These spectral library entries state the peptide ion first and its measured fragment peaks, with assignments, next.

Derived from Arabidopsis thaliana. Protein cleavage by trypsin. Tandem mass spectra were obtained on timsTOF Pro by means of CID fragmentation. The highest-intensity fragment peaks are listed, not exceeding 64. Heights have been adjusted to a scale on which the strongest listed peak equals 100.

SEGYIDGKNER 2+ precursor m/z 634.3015
Mz 243.184, I 1
Mz 274.105, I 9, id b3
Mz 344.132, I 2
Mz 359.683, I 1, id y6^2
Mz 373.183, I 2
Mz 401.196, I 1
Mz 409.176, I 7, id a4
Mz 409.191, I 3
Mz 416.216, I 2, id y7^2
Mz 417.228, I 2
Mz 418.212, I 6, id y3
Mz 419.173, I 2
Mz 437.171, I 7, id b4
Mz 462.736, I 1
Mz 469.212, I 1
Mz 497.754, I 5, id y8^2
Mz 497.787, I 3
Mz 504.274, I 1
Mz 522.253, I 1
Mz 522.273, I 1
Mz 524.204, I 1
Mz 526.269, I 18, id y9^2
Mz 527.362, I 2
Mz 529.236, I 2
Mz 535.303, I 1
Mz 546.299, I 1, id y4
Mz 553.206, I 1
Mz 579.783, I 1
Mz 581.786, I 4, id y10-H2O^2
Mz 586.852, I 1
Mz 595.783, I 1
Mz 603.329, I 17, id y5
Mz 606.294, I 1
Mz 607.795, I 2
Mz 608.288, I 2
Mz 611.800, I 1
Mz 613.292, I 1
Mz 616.787, I 2
Mz 624.866, I 2
Mz 700.356, I 2, id y6-H2O
Mz 701.331, I 2, id y6-NH3
Mz 718.359, I 38, id y6
Mz 718.454, I 1
Mz 719.386, I 2
Mz 748.368, I 1
Mz 762.460, I 1
Mz 814.426, I 2, id y7-NH3
Mz 831.378, I 1
Mz 831.441, I 18, id y7
Mz 831.473, I 4
Mz 831.495, I 2
Mz 982.441, I 1
Mz 994.529, I 1
Mz 1051.528, I 9, id y9
Mz 1052.491, I 2
Mz 1180.580, I 11, id y10
Mz 1249.590, I 9
Mz 1265.781, I 5
Mz 1267.607, I 100, id p
How sure: confident

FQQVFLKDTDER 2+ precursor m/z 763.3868
Mz 248.138, I 1, id a2
Mz 276.139, I 8, id b2
Mz 304.164, I 9, id y2
Mz 305.180, I 1
Mz 402.191, I 2
Mz 404.200, I 7, id b3
Mz 431.221, I 1
Mz 442.265, I 1
Mz 475.275, I 2
Mz 478.214, I 2
Mz 486.208, I 1
Mz 503.274, I 5, id b4
Mz 506.351, I 2
Mz 520.244, I 6, id y4
Mz 520.264, I 2
Mz 531.256, I 2
Mz 543.251, I 1
Mz 555.185, I 1
Mz 561.805, I 1, id y9^2
Mz 573.308, I 1
Mz 609.813, I 1
Mz 615.291, I 1
Mz 622.358, I 2
Mz 635.278, I 4, id y5
Mz 650.345, I 2, id b5
Mz 673.342, I 2
Mz 681.340, I 1, id y11-NH3^2
Mz 681.366, I 2
Mz 681.862, I 2
Mz 689.857, I 3, id y11^2
Mz 690.370, I 1
Mz 720.369, I 1
Mz 735.438, I 1
Mz 741.853, I 1
Mz 757.064, I 1
Mz 765.408, I 8
Mz 876.446, I 7, id y7
Mz 876.469, I 2
Mz 1023.519, I 9, id y8
Mz 1023.558, I 2
Mz 1075.533, I 1
Mz 1122.592, I 6, id y9
Mz 1223.623, I 1
Mz 1232.641, I 2, id y10-H2O
Mz 1234.629, I 3
Mz 1250.639, I 1, id y10
Mz 1250.659, I 8
Mz 1250.678, I 3
Mz 1387.697, I 3
Mz 1490.740, I 7
Mz 1506.775, I 7
Mz 1510.764, I 4
Mz 1525.788, I 100
Mz 1526.866, I 8
Mz 1526.934, I 2
How sure: confident

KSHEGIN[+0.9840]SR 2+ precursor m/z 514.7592
Mz 225.100, I 2
Mz 262.155, I 13, id y2
Mz 267.116, I 2
Mz 294.171, I 2
Mz 325.221, I 2
Mz 358.148, I 3
Mz 358.184, I 2
Mz 364.129, I 2
Mz 377.179, I 2, id y3
Mz 382.142, I 4
Mz 393.160, I 2
Mz 396.165, I 2
Mz 398.692, I 3, id y7-NH3^2
Mz 401.750, I 2
Mz 402.196, I 3
Mz 406.212, I 2
Mz 407.215, I 4
Mz 407.240, I 2
Mz 410.250, I 2
Mz 424.196, I 2
Mz 439.173, I 2
Mz 442.212, I 2
Mz 446.711, I 3
Mz 454.255, I 2
Mz 465.227, I 2
Mz 467.228, I 2
Mz 482.246, I 2, id b4
Mz 485.230, I 5
Mz 496.757, I 3
Mz 497.257, I 3
Mz 497.707, I 2
Mz 505.759, I 12, id p-H2O^2
Mz 516.895, I 2
Mz 517.221, I 2
Mz 524.258, I 2
Mz 530.271, I 2, id y5-NH3
Mz 535.222, I 2
Mz 535.240, I 2
Mz 542.258, I 5
Mz 547.295, I 9, id y5
Mz 548.325, I 2
Mz 552.239, I 2
Mz 596.219, I 2
Mz 626.356, I 2
Mz 635.331, I 2, id b6-NH3
Mz 652.362, I 6
Mz 658.331, I 3, id y6-H2O
Mz 660.336, I 2
Mz 670.379, I 2
Mz 676.331, I 34, id y6
Mz 676.367, I 3
Mz 696.311, I 2
Mz 750.377, I 2
Mz 767.360, I 2, id b7
Mz 767.380, I 13
Mz 813.393, I 47, id y7
Mz 864.391, I 2
Mz 900.431, I 25, id y8
Mz 900.442, I 7
Mz 900.483, I 2
Mz 900.616, I 2
Mz 910.423, I 2
Mz 994.469, I 6
Mz 1028.528, I 100, id p
How sure: confident

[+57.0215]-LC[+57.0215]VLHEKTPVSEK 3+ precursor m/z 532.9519
Mz 303.154, I 3, id a2
Mz 331.147, I 5, id b2
Mz 339.208, I 2
Mz 350.221, I 4, id internal-VLH
Mz 363.192, I 11, id y3
Mz 373.196, I 2, id internal-C[+57.0215]VL
Mz 380.195, I 3, id internal-LHE
Mz 385.196, I 2
Mz 430.217, I 5, id b3
Mz 450.250, I 3, id y8-H2O^2
Mz 462.262, I 4, id y4
Mz 475.256, I 2
Mz 482.261, I 4
Mz 496.263, I 4
Mz 510.253, I 4, id internal-C[+57.0215]VLH
Mz 518.781, I 4, id y9-H2O^2
Mz 543.304, I 3, id b4
Mz 559.317, I 29, id y5
Mz 575.319, I 2, id y10-H2O^2
Mz 590.331, I 2
Mz 609.345, I 5
Mz 624.348, I 2
Mz 639.302, I 6
Mz 642.358, I 3, id y6-H2O
Mz 642.368, I 3
Mz 660.366, I 14, id y6
Mz 680.365, I 5, id b5
Mz 708.419, I 3
Mz 767.395, I 4
Mz 788.463, I 9, id y7
Mz 809.410, I 2, id b6
Mz 832.422, I 2
Mz 850.428, I 2
Mz 868.446, I 5
Mz 880.461, I 2
Mz 892.484, I 2
Mz 917.505, I 12, id y8
Mz 937.504, I 4, id b7
Mz 993.539, I 5
Mz 1018.541, I 3
Mz 1036.553, I 3, id y9-H2O
Mz 1038.556, I 5, id b8
Mz 1054.566, I 30, id y9
Mz 1064.564, I 3
Mz 1120.611, I 3
Mz 1122.617, I 2
Mz 1149.633, I 3, id y10-H2O
Mz 1167.654, I 22, id y10
Mz 1247.696, I 4
Mz 1266.725, I 38, id y11
Mz 1277.714, I 6
Mz 1280.655, I 3
Mz 1382.751, I 4
Mz 1390.734, I 2
Mz 1408.737, I 12, id y12-H2O
Mz 1420.744, I 4
Mz 1426.755, I 100, id y12
Mz 1429.756, I 6
Mz 1438.756, I 21
Mz 1495.778, I 5
Mz 1533.828, I 3
Mz 1551.843, I 24
Mz 1578.852, I 4
Mz 1596.862, I 36, id p
How sure: probable